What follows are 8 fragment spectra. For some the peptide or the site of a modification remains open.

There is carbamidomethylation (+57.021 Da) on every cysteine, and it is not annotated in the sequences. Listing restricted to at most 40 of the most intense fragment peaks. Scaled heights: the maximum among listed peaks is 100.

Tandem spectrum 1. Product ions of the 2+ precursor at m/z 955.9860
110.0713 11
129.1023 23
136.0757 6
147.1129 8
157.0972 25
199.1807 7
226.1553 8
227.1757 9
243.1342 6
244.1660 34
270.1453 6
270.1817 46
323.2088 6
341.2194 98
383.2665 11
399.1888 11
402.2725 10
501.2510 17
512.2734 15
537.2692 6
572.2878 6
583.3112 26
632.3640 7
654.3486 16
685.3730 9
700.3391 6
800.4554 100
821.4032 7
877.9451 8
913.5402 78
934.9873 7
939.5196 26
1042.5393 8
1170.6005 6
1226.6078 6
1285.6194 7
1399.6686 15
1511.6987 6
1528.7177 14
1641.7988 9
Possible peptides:
1. (ac)-IILENDQNKDLACPPK with an M+1 precursor: almost certain, 99%
Theoretical neutral mass: 1908.9615 Da
Bonds covered: 13 of 15
Order not fixed by the main ion series: N8-D10
What each peak is:
y3: 341.2194
y2: 244.1660
y1-H2O: 129.1023
y4: 501.2510
y12: 1399.6686
y13: 1528.7177
y14: 1641.7988
y6: 685.3730
y1: 147.1129
y15 2+: 877.9451
y9: 1042.5393
y2-H2O: 226.1553
y14 2+: 821.4032
y11: 1285.6194
y10: 1170.6005
y13-NH3: 1511.6987
y12 2+: 700.3391
y5: 572.2878
y3-H2O: 323.2088

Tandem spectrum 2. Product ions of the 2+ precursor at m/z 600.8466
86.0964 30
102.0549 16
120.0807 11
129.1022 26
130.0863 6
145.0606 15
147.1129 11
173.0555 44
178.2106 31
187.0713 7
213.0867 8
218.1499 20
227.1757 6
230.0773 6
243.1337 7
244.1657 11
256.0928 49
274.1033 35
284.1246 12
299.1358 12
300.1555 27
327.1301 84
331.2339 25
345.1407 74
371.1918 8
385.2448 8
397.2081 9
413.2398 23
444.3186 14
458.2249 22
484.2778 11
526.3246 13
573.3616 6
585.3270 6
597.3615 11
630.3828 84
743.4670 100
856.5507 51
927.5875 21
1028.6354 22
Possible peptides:
1. (ac)-ETAIIGEILAK with an M+1 precursor: almost certain, 99%
Theoretical neutral mass: 1198.6809 Da
Bonds covered: 10 of 10
Order not fixed by the main ion series: none
What each peak is:
y7: 743.4670
y6: 630.3828
y8: 856.5507
immonium L/I: 86.0964
internal IGE: 300.1555
y1-H2O: 129.1022
y3: 331.2339
internal IIGE: 413.2398
y10: 1028.6354
y9: 927.5875
y2: 218.1499
immonium E: 102.0549
y4: 444.3186
y1: 147.1129
y5: 573.3616
y1-NH3: 130.0863

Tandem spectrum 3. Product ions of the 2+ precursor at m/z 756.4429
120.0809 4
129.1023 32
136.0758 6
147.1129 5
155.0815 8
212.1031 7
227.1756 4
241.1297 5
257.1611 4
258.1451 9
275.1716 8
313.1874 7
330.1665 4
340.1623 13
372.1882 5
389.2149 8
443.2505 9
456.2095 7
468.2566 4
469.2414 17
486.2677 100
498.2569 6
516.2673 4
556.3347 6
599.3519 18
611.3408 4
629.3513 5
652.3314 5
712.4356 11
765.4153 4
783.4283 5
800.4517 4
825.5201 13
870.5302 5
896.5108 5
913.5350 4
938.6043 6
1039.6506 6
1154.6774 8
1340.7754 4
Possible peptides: unassigned

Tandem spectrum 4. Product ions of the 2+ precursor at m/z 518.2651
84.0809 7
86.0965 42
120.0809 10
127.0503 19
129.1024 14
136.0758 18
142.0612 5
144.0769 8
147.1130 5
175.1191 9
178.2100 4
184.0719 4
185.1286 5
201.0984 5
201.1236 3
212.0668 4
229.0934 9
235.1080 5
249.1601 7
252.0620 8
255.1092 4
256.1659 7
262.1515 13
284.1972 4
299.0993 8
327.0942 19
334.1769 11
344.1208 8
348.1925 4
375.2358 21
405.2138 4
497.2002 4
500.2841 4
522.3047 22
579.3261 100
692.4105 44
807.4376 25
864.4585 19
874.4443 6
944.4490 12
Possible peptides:
1. (ac)-ADN(deam)IGISFR: highly likely, 85%
Theoretical neutral mass: 1034.5033 Da
Bonds covered: 5 of 8
Order not fixed by the main ion series: A1-D2, I6-F8
What each peak is:
y5: 579.3261
y6: 692.4105
immonium L/I: 86.0965
y7: 807.4376
y4: 522.3047
immonium F: 120.0809
y1: 175.1191
internal SF: 235.1080
internal GISF: 405.2138
internal ISF: 348.1925
internal IGI: 284.1972
internal IS: 201.1236

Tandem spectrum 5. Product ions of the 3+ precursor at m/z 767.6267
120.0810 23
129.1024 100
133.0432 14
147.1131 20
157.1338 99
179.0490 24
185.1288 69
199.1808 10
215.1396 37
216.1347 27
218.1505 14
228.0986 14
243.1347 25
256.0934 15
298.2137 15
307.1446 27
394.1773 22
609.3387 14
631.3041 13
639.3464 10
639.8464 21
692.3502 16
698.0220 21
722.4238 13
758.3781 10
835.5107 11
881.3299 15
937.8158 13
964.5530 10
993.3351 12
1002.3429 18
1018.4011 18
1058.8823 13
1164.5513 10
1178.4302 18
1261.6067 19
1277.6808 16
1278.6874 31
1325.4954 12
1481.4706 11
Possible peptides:
1. ALLENCDCFCHDENESKC: almost certain, 99%
Theoretical neutral mass: 2299.8602 Da
Bonds covered: 10 of 17
Order not fixed by the main ion series: A1-L2, N5-C8, D12-E15
What each peak is:
a2: 157.1338
b2: 185.1288
internal LE-CO: 215.1396
y2: 307.1446
internal SK: 216.1347
internal LE: 243.1347
y1: 179.0490
immonium F: 120.0810
y3: 394.1773
y15 2+: 1002.3429
y9: 1178.4302
y8: 1018.4011
b3: 298.2137
y7: 881.3299
immonium C(cam): 133.0432
y14 2+: 937.8158
y16 2+: 1058.8823
y15-H2O 2+: 993.3351
y10: 1325.4954

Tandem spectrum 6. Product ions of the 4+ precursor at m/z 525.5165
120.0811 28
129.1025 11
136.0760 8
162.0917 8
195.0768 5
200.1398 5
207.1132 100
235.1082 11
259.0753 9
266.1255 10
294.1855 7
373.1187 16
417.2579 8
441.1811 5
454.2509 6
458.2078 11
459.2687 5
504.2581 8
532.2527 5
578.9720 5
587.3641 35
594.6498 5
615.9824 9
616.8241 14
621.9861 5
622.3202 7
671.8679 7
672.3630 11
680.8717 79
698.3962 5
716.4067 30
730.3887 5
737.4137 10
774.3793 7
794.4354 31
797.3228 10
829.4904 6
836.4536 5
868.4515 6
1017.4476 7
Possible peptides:
1. SFEM(ox)NIPRDYLEGLNRK with an M+1 precursor: almost certain, 99%
Theoretical neutral mass: 2097.0313 Da
Bonds covered: 9 of 16
Order not fixed by the main ion series: S1-F2, P7-Y10, G13-L14, N15-K17
What each peak is:
a2: 207.1132
y11 2+: 680.8717
y5: 587.3641
y13 2+: 794.4354
y6: 716.4067
immonium F: 120.0811
y1-H2O: 129.1025
y11-NH3 2+: 672.3630
b2: 235.1082
y12 2+: 737.4137
y3: 417.2579
immonium Y: 136.0760
y5 2+: 294.1855
y11-H2O 2+: 671.8679
internal PRDYLE: 774.3793
y15 3+ iso1: 622.3202
y7: 829.4904
y11 3+: 454.2509
internal PRDY: 532.2527
y15 3+: 621.9861
y6-H2O: 698.3962
y14 3+: 578.9720

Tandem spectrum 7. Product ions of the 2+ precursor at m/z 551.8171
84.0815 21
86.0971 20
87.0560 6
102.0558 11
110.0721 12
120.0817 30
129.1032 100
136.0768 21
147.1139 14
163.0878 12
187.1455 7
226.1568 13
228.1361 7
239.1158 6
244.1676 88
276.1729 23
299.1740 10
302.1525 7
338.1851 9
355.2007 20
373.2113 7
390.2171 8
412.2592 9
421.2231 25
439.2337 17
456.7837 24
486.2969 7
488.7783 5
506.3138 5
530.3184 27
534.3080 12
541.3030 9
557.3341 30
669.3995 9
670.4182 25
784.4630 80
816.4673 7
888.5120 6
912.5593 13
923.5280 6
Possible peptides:
1. (ac)-FKNIALEPK with an M+1 precursor: highly likely, 90%
Theoretical neutral mass: 1100.6230 Da
Bonds covered: 8 of 8
Order not fixed by the main ion series: none
What each peak is:
y1-H2O: 129.1032
y2: 244.1676
y7: 784.4630
immonium F: 120.0817
y5: 557.3341
y6: 670.4182
y8 2+: 456.7837
immonium K-NH3: 84.0815
immonium L/I: 86.0971
y3-H2O: 355.2007
y1: 147.1139
y2-H2O: 226.1568
y8: 912.5593
immonium E: 102.0558
internal NIA: 299.1740
internal NIAL: 412.2592
internal NI: 228.1361
y3: 373.2113
y4: 486.2969
immonium N: 87.0560

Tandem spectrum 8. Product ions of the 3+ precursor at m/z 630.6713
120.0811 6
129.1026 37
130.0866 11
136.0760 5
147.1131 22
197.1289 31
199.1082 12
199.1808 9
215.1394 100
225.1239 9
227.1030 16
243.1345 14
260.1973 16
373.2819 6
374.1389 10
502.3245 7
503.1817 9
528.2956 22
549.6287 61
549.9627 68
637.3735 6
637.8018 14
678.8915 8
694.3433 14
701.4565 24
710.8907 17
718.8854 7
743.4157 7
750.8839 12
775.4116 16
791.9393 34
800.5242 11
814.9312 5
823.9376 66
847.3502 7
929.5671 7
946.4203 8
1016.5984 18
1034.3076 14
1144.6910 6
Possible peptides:
1. ELPEM(ox)EKSEVAKEILK with an M+1 precursor: almost certain, 99%
Theoretical neutral mass: 1887.9863 Da
Bonds covered: 13 of 15
Order not fixed by the main ion series: E1-L2, A11-K12
What each peak is:
a2: 215.1394
y14 3+ iso1: 549.9627
y14 2+: 823.9376
y14 3+: 549.6287
y1-H2O: 129.1026
y14-CH4SO 2+: 791.9393
y6: 701.4565
y1: 147.1131
y9: 1016.5984
y12 2+: 710.8907
internal PE: 227.1030
y2: 260.1973
y13 2+: 775.4116
b12 2+: 694.3433
b2: 243.1345
internal PE-CO: 199.1082
y1-NH3: 130.0866
y7: 800.5242
internal PEM(ox): 374.1389
b2-H2O: 225.1239
internal PEM(ox)E: 503.1817
y12-CH4SO 2+: 678.8915
y4: 502.3245
y13-CH4SO 2+: 743.4157
y8: 929.5671
y10: 1144.6910
y11 2+: 637.3735
y3: 373.2819
y14-H2O 2+: 814.9312

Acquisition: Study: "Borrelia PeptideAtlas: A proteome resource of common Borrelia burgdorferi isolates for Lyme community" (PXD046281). The sample was sourced from Borreliella burgdorferi. Proteome resource for common Borrelia burgdorferi isolates, built from total proteome, secretome and membrane proteome datasets of laboratory and infective isolates grown under different conditions. These runs cover B31 in stationary phase, surface-biotinylated membrane proteome of B31-5A4, and a high pH fractionated total proteome of B31-5A4.